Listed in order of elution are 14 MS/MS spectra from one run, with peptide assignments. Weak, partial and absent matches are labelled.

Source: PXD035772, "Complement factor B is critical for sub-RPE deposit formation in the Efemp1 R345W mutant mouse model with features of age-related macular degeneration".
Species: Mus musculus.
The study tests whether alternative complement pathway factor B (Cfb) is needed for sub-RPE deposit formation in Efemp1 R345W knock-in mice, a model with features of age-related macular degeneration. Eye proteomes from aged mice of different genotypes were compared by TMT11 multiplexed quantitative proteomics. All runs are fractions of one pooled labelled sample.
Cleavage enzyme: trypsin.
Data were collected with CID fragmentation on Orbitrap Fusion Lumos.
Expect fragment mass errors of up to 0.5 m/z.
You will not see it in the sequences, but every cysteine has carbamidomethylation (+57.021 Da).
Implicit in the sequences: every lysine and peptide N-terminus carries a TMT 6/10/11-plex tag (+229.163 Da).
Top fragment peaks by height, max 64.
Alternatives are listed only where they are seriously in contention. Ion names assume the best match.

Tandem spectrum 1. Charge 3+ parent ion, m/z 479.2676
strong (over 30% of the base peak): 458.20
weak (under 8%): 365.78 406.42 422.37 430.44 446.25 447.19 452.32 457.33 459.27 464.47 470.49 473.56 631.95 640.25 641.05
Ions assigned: {"473.56": "prec-H2O(3+)"}
Proposed sequence: RASGELM(+15.99)TVAR (confidence 90%)
Mods: oxidation on M7; Chemical formula: C56[13C]4H107N18[15N]O19S; Protein: Glutamate--cysteine ligase catalytic subunit (Gclc, P97494)

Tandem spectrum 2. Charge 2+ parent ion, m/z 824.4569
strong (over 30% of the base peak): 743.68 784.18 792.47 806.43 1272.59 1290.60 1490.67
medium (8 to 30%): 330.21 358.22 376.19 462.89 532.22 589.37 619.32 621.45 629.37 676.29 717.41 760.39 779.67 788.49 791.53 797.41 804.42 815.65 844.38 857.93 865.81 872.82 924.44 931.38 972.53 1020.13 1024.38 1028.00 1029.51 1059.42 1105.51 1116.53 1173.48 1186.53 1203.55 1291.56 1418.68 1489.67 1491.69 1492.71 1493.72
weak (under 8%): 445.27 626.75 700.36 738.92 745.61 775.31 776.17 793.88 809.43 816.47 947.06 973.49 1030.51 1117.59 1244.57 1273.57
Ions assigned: {"376.19": "y(1) +K", "589.37": "y(4) +GGV", "717.41": "y(5) +Q", "804.42": "y(6) +S", "972.53": "y(8) +PA", "1029.51": "y(9) +G", "1203.55": "y(11) +SS", "1290.60": "y(12) +S", "358.22": "b(1) +Q", "445.27": "b(2) +S", "619.32": "b(4) +SS", "676.29": "b(5) +G", "844.38": "b(7) +PA", "931.38": "b(8) +S", "1059.42": "b(9) +Q", "1173.48": "b(11) +GG", "1272.59": "b(12) +V", "700.36": "y(5)-NH3", "1186.53": "y(11)-NH3", "330.21": "a(1)", "1244.57": "a(12)", "532.22": "b(3) or y(3)", "1116.53": "y(10) or b(10)", "815.65": "prec-H2O(2+)", "973.49": "y(8)+i", "1030.51": "y(9)+i", "1291.56": "y(12)+i"}
Proposed sequence: QSSSGPASQGGVK (confidence 99%)
Mods: only the fixed ones; Chemical formula: C63[13C]8H120N18[15N]2O24; Protein: Negative elongation factor E (Nelfe, P19426)

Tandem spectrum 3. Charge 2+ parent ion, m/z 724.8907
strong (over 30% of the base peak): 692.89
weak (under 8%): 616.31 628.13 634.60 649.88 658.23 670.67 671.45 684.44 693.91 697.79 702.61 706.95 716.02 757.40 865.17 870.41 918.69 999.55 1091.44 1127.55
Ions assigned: {"757.40": "b(5)", "870.41": "b(6) +L", "1127.55": "b(8) +QE", "716.02": "prec-H2O(2+)"}
Proposed sequence: QATQVLQEM(+15.99)R (confidence 90%)
Mods: oxidation on M9; Chemical formula: C57[13C]4H106N17[15N]O20S; Protein: Pleckstrin homology domain-containing family O member 2 (Plekho2, Q8K124)

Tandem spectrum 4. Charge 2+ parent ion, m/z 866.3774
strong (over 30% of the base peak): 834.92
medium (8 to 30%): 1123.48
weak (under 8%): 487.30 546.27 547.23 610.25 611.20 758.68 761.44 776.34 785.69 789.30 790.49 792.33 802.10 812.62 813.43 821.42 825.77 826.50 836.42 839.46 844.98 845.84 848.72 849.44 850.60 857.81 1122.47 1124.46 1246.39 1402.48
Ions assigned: {"610.25": "y(5)", "487.30": "b(3) +TGV", "1122.47": "b(8)"}
Proposed sequence: TGVCISCDAGM(+15.99)CR (confidence 60%); alternatively none of these (confidence 40%)

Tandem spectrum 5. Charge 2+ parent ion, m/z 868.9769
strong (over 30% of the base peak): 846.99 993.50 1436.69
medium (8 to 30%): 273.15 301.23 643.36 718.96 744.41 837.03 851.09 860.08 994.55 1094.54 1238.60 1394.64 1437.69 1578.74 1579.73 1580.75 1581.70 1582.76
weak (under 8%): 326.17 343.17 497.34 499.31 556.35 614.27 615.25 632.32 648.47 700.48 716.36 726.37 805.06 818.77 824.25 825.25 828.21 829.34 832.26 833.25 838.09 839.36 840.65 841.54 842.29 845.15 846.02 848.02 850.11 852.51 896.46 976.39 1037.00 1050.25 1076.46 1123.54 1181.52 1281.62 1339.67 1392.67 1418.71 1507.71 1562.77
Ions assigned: {"343.17": "y(3) +PAR", "614.27": "y(6) +GTL", "839.36": "y(8) +PQ", "896.46": "y(9) +G", "993.50": "y(10) +P", "497.34": "y(10)(2+)", "1094.54": "y(11) +T", "1181.52": "y(12) +S", "1238.60": "y(13) +G", "1339.67": "y(14) +T", "1436.69": "y(15) +P", "718.96": "y(15)(2+)", "301.23": "b(1) +A", "499.31": "b(3) +PT", "556.35": "b(4) +G", "643.36": "b(5) +S", "744.41": "b(6) +T", "841.54": "b(7) +P", "1123.54": "b(10) +GPQ", "1281.62": "b(12) +GT", "1394.64": "b(13) +L", "1562.77": "b(15) +PA", "326.17": "y(3)-NH3", "976.39": "y(10)-NH3", "1076.46": "y(11)-H2O", "1418.71": "y(15)-H2O", "726.37": "b(6)-H2O", "273.15": "a(1)", "716.36": "a(6)", "860.08": "prec-H2O(2+)", "994.55": "y(10)+i", "1437.69": "y(15)+i"}
Proposed sequence: APTGSTPGPQGTLPAR (confidence 99%)
Mods: only the fixed ones; Chemical formula: C72[13C]4H126N21[15N]O24; Protein: Death-inducer obliterator 1 (Dido1, Q8C9B9)

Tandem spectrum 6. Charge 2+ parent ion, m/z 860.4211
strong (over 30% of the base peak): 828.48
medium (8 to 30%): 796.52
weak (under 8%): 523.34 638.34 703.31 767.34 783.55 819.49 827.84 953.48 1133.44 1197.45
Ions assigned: {"523.34": "y(2) +FK", "638.34": "y(3) +D", "1197.45": "b(8)"}
Proposed sequence: M(+15.99)M(+15.99)QDSVEDFK (confidence 90%)
Mods: oxidation on M1 and oxidation on M2; Chemical formula: C67[13C]8H120N14[15N]2O25S2; Protein: Keratin, type II cytoskeletal 4 (Krt4, P07744)

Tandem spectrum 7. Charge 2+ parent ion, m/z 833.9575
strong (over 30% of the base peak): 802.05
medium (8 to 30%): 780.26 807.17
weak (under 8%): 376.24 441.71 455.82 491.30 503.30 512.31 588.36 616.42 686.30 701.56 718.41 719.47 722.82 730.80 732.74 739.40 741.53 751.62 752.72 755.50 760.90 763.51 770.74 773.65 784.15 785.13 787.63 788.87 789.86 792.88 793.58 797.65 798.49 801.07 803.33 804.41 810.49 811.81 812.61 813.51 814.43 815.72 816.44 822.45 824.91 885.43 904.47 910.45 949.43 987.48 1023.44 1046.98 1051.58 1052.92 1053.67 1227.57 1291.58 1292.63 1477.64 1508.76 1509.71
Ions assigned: {"376.24": "y(1) +K", "491.30": "y(2) +D", "718.41": "y(4) +NI", "1051.58": "y(7) +M(+15.99)AD", "616.42": "b(4)", "949.43": "b(7) +M(+15.99)AD", "1291.58": "b(10) +NID", "824.91": "prec-H2O(2+)", "719.47": "y(4)+i", "1292.63": "b(10)+i"}
Proposed sequence: TTAIM(+15.99)ADNIDK (confidence 90%)
Mods: oxidation on M5; Chemical formula: C65[13C]8H125N15[15N]2O24S

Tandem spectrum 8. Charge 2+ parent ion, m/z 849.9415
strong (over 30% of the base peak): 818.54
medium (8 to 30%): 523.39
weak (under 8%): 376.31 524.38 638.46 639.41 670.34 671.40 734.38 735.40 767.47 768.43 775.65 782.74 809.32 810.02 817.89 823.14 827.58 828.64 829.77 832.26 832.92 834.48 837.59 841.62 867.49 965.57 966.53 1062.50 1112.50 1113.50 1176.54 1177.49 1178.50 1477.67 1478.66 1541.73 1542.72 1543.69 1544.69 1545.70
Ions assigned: {"376.31": "y(1) +K", "523.39": "y(2) +F", "767.47": "y(4) +ED", "965.57": "y(6) +VV", "734.38": "b(4)", "1176.54": "b(8)"}
Proposed sequence: NM(+15.99)QDVVEDFK (confidence 90%)
Mods: oxidation on M2; Chemical formula: C68[13C]8H121N15[15N]2O24S; Protein: Keratin, type II cytoskeletal 7 (Krt7, Q9DCV7)

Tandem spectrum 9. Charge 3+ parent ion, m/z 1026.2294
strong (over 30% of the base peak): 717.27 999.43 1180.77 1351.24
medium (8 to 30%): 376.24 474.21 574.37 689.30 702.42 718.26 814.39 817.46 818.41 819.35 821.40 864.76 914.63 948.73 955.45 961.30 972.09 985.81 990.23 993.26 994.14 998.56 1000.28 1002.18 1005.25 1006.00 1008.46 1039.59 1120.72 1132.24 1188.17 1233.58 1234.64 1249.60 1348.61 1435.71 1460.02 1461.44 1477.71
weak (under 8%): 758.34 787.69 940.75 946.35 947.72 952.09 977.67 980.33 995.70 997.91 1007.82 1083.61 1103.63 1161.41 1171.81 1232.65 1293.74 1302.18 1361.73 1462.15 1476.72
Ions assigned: {"376.24": "y(1) +K", "702.42": "y(4) +PND", "999.43": "y(7) +PTV", "821.40": "y(11)(2+)", "914.63": "y(13)(2+) +VS", "1083.61": "y(16)(2+) +PLQ", "1132.24": "y(17)(2+) +P", "1180.77": "y(18)(2+) +P", "787.69": "y(18)(3+)", "1302.18": "y(20)(2+) +NE", "474.21": "b(2) +ED", "717.27": "b(4) +NE", "814.39": "b(5) +P", "1008.46": "b(7) +PP", "1249.60": "b(9) +LQ", "1348.61": "b(10) +V", "1435.71": "b(11) +S", "817.46": "b(13)(2+) +PT", "1039.59": "b(15)(2+) +SK", "1188.17": "b(18)(2+) +PTV", "1351.24": "b(21)(2+) +PND", "1171.81": "y(18)-H2O(2+)", "1103.63": "b(8)-H2O", "1232.65": "b(9)-NH3", "689.30": "a(4)", "718.26": "b(4)+i", "1000.28": "y(7)+i"}
Proposed sequence: EDNEPPPLQVSPTSKPTVPNDK (confidence 99%)
Mods: only the fixed ones; Chemical formula: C127[13C]12H225N30[15N]3O44; Protein: Cardiomyopathy-associated protein 5 (Cmya5, Q70KF4)

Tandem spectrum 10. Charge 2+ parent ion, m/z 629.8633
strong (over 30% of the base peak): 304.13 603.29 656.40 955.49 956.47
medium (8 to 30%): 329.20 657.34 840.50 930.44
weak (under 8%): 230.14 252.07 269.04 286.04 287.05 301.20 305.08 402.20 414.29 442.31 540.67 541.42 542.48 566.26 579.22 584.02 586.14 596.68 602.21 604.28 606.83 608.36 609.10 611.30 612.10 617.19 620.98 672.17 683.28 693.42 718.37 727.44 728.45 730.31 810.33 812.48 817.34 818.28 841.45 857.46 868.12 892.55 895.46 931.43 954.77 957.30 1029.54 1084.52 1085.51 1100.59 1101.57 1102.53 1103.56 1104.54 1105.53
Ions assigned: {"304.13": "y(2) +ER", "603.29": "y(5) +ALD", "718.37": "y(6) +D", "817.34": "y(7) +V", "930.44": "y(8) +I", "329.20": "b(1) +V", "442.31": "b(2) +I", "541.42": "b(3) +V", "656.40": "b(4) +D", "727.44": "b(5) +A", "840.50": "b(6) +L", "955.49": "b(7) +D", "1084.52": "b(8) +E", "286.04": "y(2)-H2O", "287.05": "y(2)-NH3", "402.20": "y(3)-NH3", "301.20": "a(1)", "620.98": "prec-H2O(2+)", "542.48": "b(3)+i", "604.28": "y(5)+i", "657.34": "b(4)+i", "728.45": "b(5)+i", "818.28": "y(7)+i", "841.45": "b(6)+i", "931.43": "y(8)+i", "956.47": "b(7)+i", "1085.51": "b(8)+i"}
Proposed sequence: VIVDALDER (confidence 99%)
Mods: only the fixed ones; Chemical formula: C52[13C]4H96N13[15N]O18; Protein: Tripartite motif-containing protein 29 (Trim29, Q8R2Q0)

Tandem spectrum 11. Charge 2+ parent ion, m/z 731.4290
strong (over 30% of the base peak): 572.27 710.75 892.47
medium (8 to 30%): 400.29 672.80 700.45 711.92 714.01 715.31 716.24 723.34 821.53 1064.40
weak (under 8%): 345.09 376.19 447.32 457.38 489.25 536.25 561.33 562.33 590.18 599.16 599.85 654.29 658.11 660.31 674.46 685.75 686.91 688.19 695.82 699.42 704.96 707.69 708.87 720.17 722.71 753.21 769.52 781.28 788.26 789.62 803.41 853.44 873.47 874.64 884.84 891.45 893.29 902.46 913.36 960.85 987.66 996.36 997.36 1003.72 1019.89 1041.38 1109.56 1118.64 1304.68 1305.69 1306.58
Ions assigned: {"376.19": "y(1) +K", "447.32": "y(2) +A", "674.46": "y(4) +LN", "345.09": "b(1) +D", "660.31": "b(4) +MLA", "788.26": "b(5) +Q", "723.34": "prec-NH3(2+)"}
Proposed sequence: DMLAQLNAK (confidence 90%)
Mods: only the fixed ones; Chemical formula: C58[13C]8H114N14[15N]2O18S; Protein: Utrophin (Utrn, E9Q6R7)

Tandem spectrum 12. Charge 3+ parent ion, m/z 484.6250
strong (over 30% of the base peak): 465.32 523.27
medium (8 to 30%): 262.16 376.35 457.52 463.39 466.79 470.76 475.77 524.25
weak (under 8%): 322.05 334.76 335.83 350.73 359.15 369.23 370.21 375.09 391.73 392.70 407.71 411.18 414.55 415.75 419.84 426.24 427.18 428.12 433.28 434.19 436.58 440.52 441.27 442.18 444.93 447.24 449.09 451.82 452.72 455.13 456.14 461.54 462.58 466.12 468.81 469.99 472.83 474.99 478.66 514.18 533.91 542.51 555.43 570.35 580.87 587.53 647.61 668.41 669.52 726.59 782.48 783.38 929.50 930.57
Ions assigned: {"369.23": "y(3) +PPR", "426.24": "y(4) +G", "523.27": "y(5) +P", "262.16": "y(5)(2+)", "335.83": "y(6)(2+) +M(+15.99)", "392.70": "y(7)(2+) +N", "668.41": "b(4)", "782.48": "b(5) +N", "391.73": "b(5)(2+)", "929.50": "b(6) +M(+15.99)", "465.32": "b(6)(2+)", "370.21": "y(3)+i", "427.18": "y(4)+i", "524.25": "y(5)+i", "669.52": "b(4)+i", "783.38": "b(5)+i", "930.57": "b(6)+i"}
Proposed sequence: LVLLNM(+15.99)PGPPR (confidence 99%)
Mods: oxidation on M6; Chemical formula: C63[13C]4H115N16[15N]O16S

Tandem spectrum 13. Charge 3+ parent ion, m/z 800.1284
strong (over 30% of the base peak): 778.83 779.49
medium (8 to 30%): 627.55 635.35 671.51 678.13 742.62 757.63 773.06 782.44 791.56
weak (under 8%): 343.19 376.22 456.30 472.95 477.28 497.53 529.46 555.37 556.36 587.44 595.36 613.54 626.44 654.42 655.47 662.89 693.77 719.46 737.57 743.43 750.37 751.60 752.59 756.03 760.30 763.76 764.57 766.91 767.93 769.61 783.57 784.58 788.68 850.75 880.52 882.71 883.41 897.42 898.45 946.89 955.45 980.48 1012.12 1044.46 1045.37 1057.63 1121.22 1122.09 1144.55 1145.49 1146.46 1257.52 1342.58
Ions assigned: {"376.22": "y(1) +K", "477.28": "y(2) +T", "635.35": "y(4) +GT", "750.37": "y(5) +D", "897.42": "y(6) +M(+15.99)", "1044.46": "y(7) +F", "671.51": "y(10)(2+) +PVT", "587.44": "b(1) +K", "1057.63": "b(5)", "627.55": "b(7)(2+) +PV", "678.13": "b(8)(2+) +T", "751.60": "b(9)(2+) +F", "882.71": "b(11)(2+) +M(+15.99)D", "1012.12": "b(14)(2+) +GTT", "779.49": "b(3)-H2O", "742.62": "b(9)-H2O(2+)", "769.61": "a(3)", "898.45": "y(6)+i"}
Proposed sequence: KPIM(+15.99)LPVTFM(+15.99)DGTTK (confidence 99%)
Mods: oxidation on M4 and oxidation on M10; Chemical formula: C100[13C]12H187N20[15N]3O29S2; Protein: Unconventional myosin-VIIa (Myo7a, P97479)

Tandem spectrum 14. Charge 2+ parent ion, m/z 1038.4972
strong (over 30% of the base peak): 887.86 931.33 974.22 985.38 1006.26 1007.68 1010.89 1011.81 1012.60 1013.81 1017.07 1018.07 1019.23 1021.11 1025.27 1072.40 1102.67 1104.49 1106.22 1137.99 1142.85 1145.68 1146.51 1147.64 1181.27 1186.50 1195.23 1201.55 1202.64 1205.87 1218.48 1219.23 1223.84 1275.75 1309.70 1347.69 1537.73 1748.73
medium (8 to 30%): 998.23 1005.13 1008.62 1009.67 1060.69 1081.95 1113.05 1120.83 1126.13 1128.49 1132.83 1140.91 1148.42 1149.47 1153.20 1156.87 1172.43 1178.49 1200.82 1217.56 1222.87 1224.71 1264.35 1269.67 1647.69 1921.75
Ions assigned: {"931.33": "y(7)", "1146.51": "y(9) +SQ", "1217.56": "y(10) +A", "1145.68": "b(9)", "1128.49": "b(9)-NH3 or y(9)-H2O"}
Proposed sequence: VTGNEEASQYVESMFR (confidence 90%)
Mods: only the fixed ones; Chemical formula: C86[13C]4H139N22[15N]O31S; Protein: Guanylyl cyclase-activating protein 2 (Guca1b, Q8VBV8)